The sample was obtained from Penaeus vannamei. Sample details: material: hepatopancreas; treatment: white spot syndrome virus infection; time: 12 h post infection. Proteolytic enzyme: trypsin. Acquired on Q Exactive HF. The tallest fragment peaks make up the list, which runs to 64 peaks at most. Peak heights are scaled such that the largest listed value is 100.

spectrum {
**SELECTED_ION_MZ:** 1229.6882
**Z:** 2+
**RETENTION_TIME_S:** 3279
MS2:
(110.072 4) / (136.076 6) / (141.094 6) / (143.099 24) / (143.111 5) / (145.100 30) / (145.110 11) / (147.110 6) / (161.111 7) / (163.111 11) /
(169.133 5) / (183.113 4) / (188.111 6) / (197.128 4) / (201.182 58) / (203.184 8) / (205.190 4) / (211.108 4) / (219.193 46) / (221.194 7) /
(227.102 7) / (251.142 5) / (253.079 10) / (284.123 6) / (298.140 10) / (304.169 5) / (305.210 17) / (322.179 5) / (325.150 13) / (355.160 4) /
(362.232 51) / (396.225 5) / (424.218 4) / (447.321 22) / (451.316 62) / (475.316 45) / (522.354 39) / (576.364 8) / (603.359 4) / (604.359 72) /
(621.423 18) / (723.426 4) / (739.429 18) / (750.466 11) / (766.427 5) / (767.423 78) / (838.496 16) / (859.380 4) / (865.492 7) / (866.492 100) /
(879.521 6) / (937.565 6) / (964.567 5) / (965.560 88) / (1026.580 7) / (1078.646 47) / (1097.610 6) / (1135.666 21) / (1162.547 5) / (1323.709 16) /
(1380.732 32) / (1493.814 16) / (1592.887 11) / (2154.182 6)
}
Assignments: 866.492 b5, 965.560 b6, 767.423 b4, 604.359 b3, 451.316 y1, 362.232 b1, 1078.646 b7, 475.316 b2, 522.354 y2, 1380.732 y10, 447.321 a2, 1135.666 b8, 621.423 y3, 739.429 a4, 305.210 intact tag, 838.496 a5, 1493.814 y11, 1323.709 y9, 1592.887 y12, 750.466 y4, 298.140 int(PEA), 576.364 a3, 1026.580 y6, 227.102 int(PE), 1097.610 y7, 136.076 immonium Y, 284.123 int(GPE), 937.565 a6, 355.160 int(GPEA)
Likeliest peptide: [+304.2054]-GIEYVVLGPEAFEEVAK[+304.2054]
Est. probability: 99%
PTMs: an iTRAQ 8-plex tag on the N-terminus and an iTRAQ 8-plex tag on K17
Formula: C100[13C]14H180N24[15N]2O33
Precursor error: +0.1 ppm
Explained intensity: 71%
Bonds covered: 14 of 16
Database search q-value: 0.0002
Residues the ladder does not order: P9-E10, F12-E13